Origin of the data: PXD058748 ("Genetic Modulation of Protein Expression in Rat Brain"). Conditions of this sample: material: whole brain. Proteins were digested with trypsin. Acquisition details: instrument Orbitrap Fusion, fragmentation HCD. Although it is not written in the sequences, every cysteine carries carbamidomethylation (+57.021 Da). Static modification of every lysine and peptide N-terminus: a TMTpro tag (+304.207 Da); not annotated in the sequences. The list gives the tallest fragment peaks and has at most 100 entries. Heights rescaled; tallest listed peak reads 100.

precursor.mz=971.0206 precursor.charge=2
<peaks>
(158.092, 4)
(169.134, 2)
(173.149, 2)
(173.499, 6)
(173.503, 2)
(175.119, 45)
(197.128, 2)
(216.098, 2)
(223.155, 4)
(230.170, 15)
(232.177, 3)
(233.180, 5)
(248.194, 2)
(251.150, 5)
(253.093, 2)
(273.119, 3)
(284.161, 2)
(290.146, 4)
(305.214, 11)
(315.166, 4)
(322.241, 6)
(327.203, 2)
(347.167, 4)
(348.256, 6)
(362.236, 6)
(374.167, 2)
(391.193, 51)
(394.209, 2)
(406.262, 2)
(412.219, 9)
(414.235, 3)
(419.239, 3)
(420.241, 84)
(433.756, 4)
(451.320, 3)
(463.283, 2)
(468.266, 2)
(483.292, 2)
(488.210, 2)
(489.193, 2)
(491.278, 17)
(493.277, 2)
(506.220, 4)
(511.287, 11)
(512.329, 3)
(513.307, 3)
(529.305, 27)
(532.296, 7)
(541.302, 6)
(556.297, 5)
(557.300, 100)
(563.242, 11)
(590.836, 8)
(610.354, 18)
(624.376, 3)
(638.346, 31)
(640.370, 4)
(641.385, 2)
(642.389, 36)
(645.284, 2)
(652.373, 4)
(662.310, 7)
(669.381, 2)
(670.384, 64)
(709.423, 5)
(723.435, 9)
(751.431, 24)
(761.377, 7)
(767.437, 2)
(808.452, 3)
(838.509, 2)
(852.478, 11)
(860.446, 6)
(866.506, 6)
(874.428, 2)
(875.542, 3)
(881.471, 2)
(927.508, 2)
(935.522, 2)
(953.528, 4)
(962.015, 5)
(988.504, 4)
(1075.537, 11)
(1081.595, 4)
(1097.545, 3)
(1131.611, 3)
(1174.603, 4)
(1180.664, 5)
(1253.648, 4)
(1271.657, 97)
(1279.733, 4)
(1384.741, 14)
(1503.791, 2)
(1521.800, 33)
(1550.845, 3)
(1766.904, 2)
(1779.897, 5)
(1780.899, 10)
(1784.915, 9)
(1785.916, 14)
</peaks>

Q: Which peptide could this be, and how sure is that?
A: DHLPVSQVVVGDTDR, near certain

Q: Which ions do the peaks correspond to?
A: 158.092: y1-NH3, 169.134: int. PV-CO, 175.119: y1, 197.128: int. PV, 216.098: int. SQ, 223.155: int. HL-CO, 251.150: int. HL, 273.119: y2-NH3, 284.161: int. PVS, 290.146: y2, 305.214: intact tag, 315.166: int. VSQ, 327.203: int. QVV, 374.167: y3-NH3, 391.193: y3, 412.219: int. PVSQ, 414.235: int. VSQV, 420.241: b1, 488.210: y4-H2O, 489.193: y4-NH3, 506.220: y4, 511.287: int. PVSQV, 529.305: a2, 532.296: b7-H2O²⁺, 541.302: b7²⁺, 557.300: b2, 563.242: y5, 590.836: b8²⁺, 610.354: int. PVSQVV, 640.370: b9²⁺, 642.389: a3, 645.284: y6-NH3, 652.373: b3-H2O, 662.310: y6, 670.384: b3, 761.377: y7, 767.437: b4, 838.509: a5, 860.446: y8, 866.506: b5, 935.522: b6-H2O, 953.528: b6, 962.015: p-H2O²⁺, 988.504: y9, 1075.537: y10, 1081.595: b7, 1174.603: y11, 1180.664: b8, 1253.648: y12-H2O, 1271.657: y12, 1279.733: b9, 1384.741: y13, 1503.791: y14-H2O, 1521.800: y14, 1550.845: b12

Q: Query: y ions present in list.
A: y1, y2, y3, y4, y5, y6, y7, y8, y9, y10, y11, y12, y13 and y14.

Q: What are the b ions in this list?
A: b1, b2, b3, b4, b5, b6, b7, b8, b9 and b12.